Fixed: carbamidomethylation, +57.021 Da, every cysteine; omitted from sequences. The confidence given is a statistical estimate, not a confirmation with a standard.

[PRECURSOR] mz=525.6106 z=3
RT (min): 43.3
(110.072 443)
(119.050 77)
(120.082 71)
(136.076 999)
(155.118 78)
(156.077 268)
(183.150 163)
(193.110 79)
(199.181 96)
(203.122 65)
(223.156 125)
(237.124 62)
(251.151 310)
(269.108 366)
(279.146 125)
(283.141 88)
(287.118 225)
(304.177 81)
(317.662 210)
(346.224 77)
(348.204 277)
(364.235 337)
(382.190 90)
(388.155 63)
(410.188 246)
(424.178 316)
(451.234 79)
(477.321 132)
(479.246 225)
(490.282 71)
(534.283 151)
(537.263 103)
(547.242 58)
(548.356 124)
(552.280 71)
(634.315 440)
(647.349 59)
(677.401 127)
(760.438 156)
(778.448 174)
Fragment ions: 156.077: y1 +H | 287.118: y2 +M | 424.178: y3 +H | 537.263: y4 +I | 634.315: y5 +P | 317.662: y5²⁺ | 364.235: b3 +LIH | 477.321: b4 +L | 548.356: b5 +A | 677.401: b6 +E | 778.448: b7 +T | 269.108: y2-H2O | 346.224: b3-H2O | 760.438: b7-H2O | 199.181: a2 | 223.156: int IH-CO | 251.151: int IH | 348.204: int PIH | 382.190: int IHM | 451.234: int HLAE | 479.246: int PIHM | 110.072: H immonium | 136.076: Y immonium
Peptide candidates:
  LIHLAETYPIHMH (0.99)
Theoretical neutral mass: 1573.8075 Da | Error: +1.6 ppm | Matched intensity: 78% | Measured neutral mass: 1573.810 Da | Residues whose order the peaks leave open: L1-H3

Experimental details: Sample organism: Homo sapiens. Fragment ions were generated by HCD.